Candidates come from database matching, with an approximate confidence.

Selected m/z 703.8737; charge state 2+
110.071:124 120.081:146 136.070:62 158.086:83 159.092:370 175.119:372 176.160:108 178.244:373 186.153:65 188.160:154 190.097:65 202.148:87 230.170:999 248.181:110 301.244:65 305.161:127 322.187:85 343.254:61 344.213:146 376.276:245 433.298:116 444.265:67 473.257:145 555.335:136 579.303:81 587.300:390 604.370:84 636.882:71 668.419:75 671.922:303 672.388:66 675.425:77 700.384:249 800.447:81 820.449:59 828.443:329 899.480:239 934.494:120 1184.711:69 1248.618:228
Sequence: [TMT6plex]-NENLQAWFR
Confidence: 0.99
Mods: a TMT 6/10/11-plex tag on the N-terminus | Formula: C61[13C]4H96N17[15N]O17 | Calculated monoisotopic mass: 1405.7305 Da | Mass error: +1.6 ppm | Explained intensity: 59% | Bonds covered: 8 of 8 | Source protein: WASH complex subunit 5 (WASHC5, Q12768) | Species: Homo sapiens | Neutral mass: 1405.733 Da
Peak assignments:
120.081,F immonium
159.092,W immonium
175.119,y1
230.170,intact tag
305.161,y2-NH3
322.187,y2
344.213,b1
473.257,b2
579.303,y4
587.300,b3
672.388,a4
700.384,b4
800.447,a5
820.449,y6
828.443,b5
899.480,b6
934.494,y7

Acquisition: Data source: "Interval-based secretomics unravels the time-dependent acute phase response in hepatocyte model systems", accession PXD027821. The sample comes from Homo sapiens. Experimental condition: material: secretome (cell culture supernatant). Proteins were cut into peptides with trypsin. Spectrometer: Q Exactive.